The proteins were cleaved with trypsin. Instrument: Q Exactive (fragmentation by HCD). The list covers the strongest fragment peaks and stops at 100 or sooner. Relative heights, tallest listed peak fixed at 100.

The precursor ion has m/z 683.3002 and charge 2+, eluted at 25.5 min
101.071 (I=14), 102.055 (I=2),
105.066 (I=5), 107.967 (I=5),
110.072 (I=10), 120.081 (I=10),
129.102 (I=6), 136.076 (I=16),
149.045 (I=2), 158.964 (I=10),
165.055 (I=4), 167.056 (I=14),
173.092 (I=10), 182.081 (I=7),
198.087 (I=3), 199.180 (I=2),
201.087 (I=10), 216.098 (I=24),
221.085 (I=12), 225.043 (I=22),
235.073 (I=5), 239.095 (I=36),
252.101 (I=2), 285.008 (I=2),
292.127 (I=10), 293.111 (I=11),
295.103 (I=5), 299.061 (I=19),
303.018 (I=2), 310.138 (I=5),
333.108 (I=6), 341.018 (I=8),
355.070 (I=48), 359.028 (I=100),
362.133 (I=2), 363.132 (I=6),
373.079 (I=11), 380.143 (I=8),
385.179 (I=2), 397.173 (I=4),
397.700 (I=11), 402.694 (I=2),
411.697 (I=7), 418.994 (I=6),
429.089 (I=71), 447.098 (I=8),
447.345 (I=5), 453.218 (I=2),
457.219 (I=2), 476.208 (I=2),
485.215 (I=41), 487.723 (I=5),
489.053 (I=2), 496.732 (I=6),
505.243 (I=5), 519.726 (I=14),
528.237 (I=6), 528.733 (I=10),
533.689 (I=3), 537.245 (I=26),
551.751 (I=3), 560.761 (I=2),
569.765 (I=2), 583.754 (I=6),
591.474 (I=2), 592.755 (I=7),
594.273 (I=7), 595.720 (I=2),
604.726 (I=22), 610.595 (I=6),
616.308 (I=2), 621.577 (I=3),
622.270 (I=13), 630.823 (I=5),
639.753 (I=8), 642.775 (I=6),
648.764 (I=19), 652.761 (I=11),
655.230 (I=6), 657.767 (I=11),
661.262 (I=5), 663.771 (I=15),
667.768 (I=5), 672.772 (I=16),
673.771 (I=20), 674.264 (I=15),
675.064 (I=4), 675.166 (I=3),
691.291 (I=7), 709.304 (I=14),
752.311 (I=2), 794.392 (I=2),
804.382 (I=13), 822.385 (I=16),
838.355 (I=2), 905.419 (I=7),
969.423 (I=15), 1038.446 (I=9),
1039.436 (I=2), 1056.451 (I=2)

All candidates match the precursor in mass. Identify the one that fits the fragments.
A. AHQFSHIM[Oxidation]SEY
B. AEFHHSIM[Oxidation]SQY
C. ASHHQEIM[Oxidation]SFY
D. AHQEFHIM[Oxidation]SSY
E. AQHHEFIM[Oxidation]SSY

AEFHHSIM[Oxidation]SQY, candidate B. Series b and y, matched ions: 3 for A, 13 for B, 2 for C, 2 for D and 3 for E.

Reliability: 99%
Fragment ions:
182.081	y1 +Y
310.138	y2 +Q
397.173	y3 +S
201.087	b2 +AE
485.215	b4 +FH
622.270	b5 +H
709.304	b6 +S
822.385	b7 +I
411.697	b7^2+
969.423	b8 +M[Oxidation]
1056.451	b9 +S
528.733	b9^2+
592.755	b10^2+ +Q
292.127	y2-H2O
293.111	y2-NH3
380.143	y3-NH3
691.291	b6-H2O
804.382	b7-H2O
402.694	b7-H2O^2+
905.419	b8-CH4SO
476.208	b8-H2O^2+
1038.446	b9-H2O
519.726	b9-H2O^2+
583.754	b10-H2O^2+
173.092	a2
457.219	a4
594.273	a5
794.392	a7
363.132	internal-M[Oxidation]SQ
101.071	immonium Q
102.055	immonium E
110.072	immonium H
120.081	immonium F
136.076	immonium Y